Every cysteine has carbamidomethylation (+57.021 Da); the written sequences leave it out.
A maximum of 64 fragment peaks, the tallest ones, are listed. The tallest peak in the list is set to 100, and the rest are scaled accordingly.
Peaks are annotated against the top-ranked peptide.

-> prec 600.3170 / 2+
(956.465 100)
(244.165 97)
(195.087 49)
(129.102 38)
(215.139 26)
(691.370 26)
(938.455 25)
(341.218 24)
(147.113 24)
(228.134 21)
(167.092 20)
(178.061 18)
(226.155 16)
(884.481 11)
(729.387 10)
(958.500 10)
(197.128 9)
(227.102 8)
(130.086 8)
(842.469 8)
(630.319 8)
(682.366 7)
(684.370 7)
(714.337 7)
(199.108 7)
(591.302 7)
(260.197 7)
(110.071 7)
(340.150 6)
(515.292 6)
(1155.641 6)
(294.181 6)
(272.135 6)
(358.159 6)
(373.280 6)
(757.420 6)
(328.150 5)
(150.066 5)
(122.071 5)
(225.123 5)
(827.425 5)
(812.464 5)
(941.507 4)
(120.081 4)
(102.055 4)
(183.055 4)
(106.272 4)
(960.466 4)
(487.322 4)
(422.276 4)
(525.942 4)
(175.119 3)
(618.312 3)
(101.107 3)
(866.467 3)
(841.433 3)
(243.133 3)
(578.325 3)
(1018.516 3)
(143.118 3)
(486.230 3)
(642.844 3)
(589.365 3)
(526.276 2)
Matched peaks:
ion	m/z
y1	147.113
y2	244.165
y4	515.292
y5	630.319
y6	729.387
y7	842.469
b2	243.133
b3	358.159
b7	841.433
b8	956.465
y1-H2O	129.102
y1-NH3	130.086
y2-H2O	226.155
b2-H2O	225.123
b3-H2O	340.150
b8-H2O	938.455
a1	102.055
a2	215.139
internal N[+0.9840]R	272.135
internal VN[+0.9840]RD	486.230
immonium K	101.107
Potential peptides:
1. EIDLVN[+0.9840]RDPK (prob. 90%)
Calculated mass: 1198.6194 Da | Precursor mass error: +0.1 ppm | Explained intensity: 54% | Order taken from the database: E1-I2

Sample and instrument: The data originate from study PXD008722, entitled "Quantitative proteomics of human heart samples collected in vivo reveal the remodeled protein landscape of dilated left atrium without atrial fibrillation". Material from Homo sapiens was analysed. Recorded for this sample: material: right atrium biopsy; clinical group: mitral valve regurgitation; fraction: 9. Enzymatic digestion was performed using trypsin. MS/MS on Q Exactive, fragmentation by HCD.